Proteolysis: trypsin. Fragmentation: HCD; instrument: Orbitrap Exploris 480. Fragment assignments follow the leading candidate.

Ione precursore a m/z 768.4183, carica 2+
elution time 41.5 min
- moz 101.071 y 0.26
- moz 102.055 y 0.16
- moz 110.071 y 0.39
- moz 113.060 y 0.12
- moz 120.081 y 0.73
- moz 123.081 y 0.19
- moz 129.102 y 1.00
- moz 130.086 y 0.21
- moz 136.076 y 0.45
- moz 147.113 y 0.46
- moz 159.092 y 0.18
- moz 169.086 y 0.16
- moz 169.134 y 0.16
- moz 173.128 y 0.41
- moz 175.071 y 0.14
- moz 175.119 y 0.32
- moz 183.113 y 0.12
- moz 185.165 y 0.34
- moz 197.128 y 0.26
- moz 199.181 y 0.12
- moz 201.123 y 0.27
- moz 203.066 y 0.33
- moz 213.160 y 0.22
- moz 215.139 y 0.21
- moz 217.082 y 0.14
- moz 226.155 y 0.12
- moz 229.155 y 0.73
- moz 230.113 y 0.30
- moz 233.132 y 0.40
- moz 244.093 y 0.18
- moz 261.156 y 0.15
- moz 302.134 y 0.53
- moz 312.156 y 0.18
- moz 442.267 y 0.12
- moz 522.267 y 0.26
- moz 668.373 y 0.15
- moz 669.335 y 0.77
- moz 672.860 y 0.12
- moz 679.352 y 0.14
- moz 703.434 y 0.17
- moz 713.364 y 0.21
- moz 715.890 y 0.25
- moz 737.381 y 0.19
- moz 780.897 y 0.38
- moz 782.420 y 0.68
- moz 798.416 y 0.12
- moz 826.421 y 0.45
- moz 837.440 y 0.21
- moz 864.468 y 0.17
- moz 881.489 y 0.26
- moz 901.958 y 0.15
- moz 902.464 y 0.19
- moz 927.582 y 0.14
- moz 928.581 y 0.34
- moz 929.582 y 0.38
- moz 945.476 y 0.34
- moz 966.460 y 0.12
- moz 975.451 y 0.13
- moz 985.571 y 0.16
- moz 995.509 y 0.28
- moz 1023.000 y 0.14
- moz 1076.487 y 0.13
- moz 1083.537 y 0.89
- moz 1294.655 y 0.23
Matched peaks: y1 +K 147.113, y8 864.468, y9 +M 995.509, y12 +DAI 1294.655, y1-18 129.102, y1-17 130.086, imm E 102.055
Call: KIDAIMSSLSITEK
ID confidence: 0.90
Formula: C66H118N16O23S
Share of listed intensity explained: 14%
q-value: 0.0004
Observed mass: 1534.822 Da
Residues the ladder does not order: K1-I2, D3-I5, S7-E13